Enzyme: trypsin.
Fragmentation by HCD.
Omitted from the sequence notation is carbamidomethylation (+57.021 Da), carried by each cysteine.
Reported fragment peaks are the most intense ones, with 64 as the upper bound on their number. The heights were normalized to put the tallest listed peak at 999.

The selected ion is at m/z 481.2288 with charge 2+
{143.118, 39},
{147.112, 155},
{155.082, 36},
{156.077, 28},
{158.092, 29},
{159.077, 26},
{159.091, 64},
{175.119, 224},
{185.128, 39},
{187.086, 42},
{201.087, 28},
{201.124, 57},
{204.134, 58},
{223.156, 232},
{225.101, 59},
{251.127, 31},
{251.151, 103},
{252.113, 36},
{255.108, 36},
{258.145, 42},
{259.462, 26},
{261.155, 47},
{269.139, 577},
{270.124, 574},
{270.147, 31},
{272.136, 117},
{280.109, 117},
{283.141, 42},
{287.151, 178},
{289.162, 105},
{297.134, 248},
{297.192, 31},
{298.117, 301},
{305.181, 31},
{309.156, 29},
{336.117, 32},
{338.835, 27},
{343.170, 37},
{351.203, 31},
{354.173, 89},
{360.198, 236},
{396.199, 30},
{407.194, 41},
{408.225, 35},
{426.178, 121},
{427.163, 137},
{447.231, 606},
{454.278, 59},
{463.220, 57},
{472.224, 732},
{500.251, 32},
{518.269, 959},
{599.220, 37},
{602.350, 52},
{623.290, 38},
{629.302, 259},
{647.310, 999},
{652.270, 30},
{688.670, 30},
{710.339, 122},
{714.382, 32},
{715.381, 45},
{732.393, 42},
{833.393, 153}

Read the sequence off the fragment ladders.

At charge 2+, a precursor m/z of 481.2288 gives a neutral mass of 960.443 Da.

y ions, from the C-terminus, starting at water plus a proton (19.018):
y1 175.119: +156.101 = R
y2 289.162: +114.043 = N
y3 360.198: +71.036 = A
y4 447.231: +87.033 = S
y5 518.269: +71.038 = A
y6 647.310: +129.041 = E
y7 833.393: +186.083 = W
How far from the last y ion to MH+? 128.06 = Q

Match: QWEASANR, calculated mass 960.441 Da.

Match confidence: secure
Labelled peaks:
y1+ +R: 175.119
y2+ +N: 289.162
y3+ +A: 360.198
y4+ +S: 447.231
y5+ +A: 518.269
y6+ +E: 647.310
y7+ +W: 833.393
y1-NH3+: 158.092
y2-NH3+: 272.136
y3-NH3+: 343.170
y5-NH3++: 251.127
y6-H2O+: 629.302
b2-H2O+: 297.134
b2-NH3+: 298.117
b3-H2O+: 426.178
b3-NH3+: 427.163
a2+: 287.151
precursor-H2O++: 472.224
internal-AS: 159.077
internal-EA: 201.087
immonium W: 159.091